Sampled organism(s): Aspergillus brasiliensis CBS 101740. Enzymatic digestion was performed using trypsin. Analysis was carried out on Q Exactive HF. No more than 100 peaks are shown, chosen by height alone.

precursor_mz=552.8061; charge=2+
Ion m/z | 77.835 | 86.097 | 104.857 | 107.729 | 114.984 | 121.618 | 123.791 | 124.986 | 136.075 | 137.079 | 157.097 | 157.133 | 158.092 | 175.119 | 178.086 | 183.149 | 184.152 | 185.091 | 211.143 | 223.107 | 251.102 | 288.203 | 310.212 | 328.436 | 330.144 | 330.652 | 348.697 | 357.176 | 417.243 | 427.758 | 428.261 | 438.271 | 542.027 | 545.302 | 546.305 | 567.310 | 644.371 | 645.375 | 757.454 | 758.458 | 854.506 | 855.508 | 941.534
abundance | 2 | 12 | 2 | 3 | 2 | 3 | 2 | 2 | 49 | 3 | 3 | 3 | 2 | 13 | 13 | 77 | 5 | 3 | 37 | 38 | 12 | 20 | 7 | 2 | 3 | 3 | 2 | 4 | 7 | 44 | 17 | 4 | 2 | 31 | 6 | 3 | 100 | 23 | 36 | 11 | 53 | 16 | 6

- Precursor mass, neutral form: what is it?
  The neutral mass is 1103.598 Da, from (m/z − 1.00728) × 2.

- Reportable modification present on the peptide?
  None to report.

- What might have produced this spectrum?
    YSPIVQELR [secure]

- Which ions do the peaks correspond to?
  y5 (644.371); PI-CO internal (183.149); y7 (854.506); immonium Y (136.075); y7^2 (427.758); a2 (223.107); PI internal (211.143); y6 (757.454); y4 (545.302); y5 M+1 (645.375); y2 (288.203); y7^2 M+1 (428.261); y7 M+1 (855.508); y1 (175.119); b2 (251.102); immonium L/I (86.097); y6 M+1 (758.458); PIV internal (310.212); y3 (417.243); y4 M+1 (546.305); y8 (941.534); PI-CO internal M+1 (184.152); VQE internal (357.176); PIVQ internal (438.271); b3-H2O (330.144); immonium Y M+1 (137.079); PIVQE internal (567.310); SP internal (185.091); SP-CO internal (157.097); y1-NH3 (158.092)

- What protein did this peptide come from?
  Phosphatidylserine decarboxylase (ASPBRDRAFT_49221, A0A1L9U396), residues 4 to 12.

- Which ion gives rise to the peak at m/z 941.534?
  That's y8 at m/z 941.534, in other words the last 8 residues (SPIVQELR), charge 1+.